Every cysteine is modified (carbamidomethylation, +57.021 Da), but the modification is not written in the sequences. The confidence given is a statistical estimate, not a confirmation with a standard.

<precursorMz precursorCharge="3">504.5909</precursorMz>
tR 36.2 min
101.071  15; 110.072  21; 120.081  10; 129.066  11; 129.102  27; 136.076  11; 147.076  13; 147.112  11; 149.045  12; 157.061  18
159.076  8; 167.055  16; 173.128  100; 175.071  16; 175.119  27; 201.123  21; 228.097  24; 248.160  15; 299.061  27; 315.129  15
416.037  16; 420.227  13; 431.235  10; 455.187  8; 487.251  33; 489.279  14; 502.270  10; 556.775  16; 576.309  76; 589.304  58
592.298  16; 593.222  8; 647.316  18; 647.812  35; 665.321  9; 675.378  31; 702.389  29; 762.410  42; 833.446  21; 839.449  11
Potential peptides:
1) SIQAASDHISAGAQR (firm)
Mods: none
Molecular formula: C61H102N22O23
Precursor error: +1.4 ppm
Matched intensity: 47%
Cleavages seen: 9 of 14
Species: Homo sapiens
Annotated peaks: 101.071 (imm(Q)), 110.072 (imm(H)), 129.066 (internal AG), 159.076 (internal AS), 173.128 (a2), 175.119 (y1), 201.123 (b2), 420.227 (y8(2+)), 431.235 (y4), 502.270 (y5), 556.775 (y11(2+)), 589.304 (y6), 592.298 (y12(2+)), 647.316 (y13-H2O(2+)), 647.812 (y13-NH3(2+)), 702.389 (y7), 839.449 (y8)

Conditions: organism=Homo sapiens. Experimental condition: material: ejaculated spermatozoa. Ions fragmented via HCD.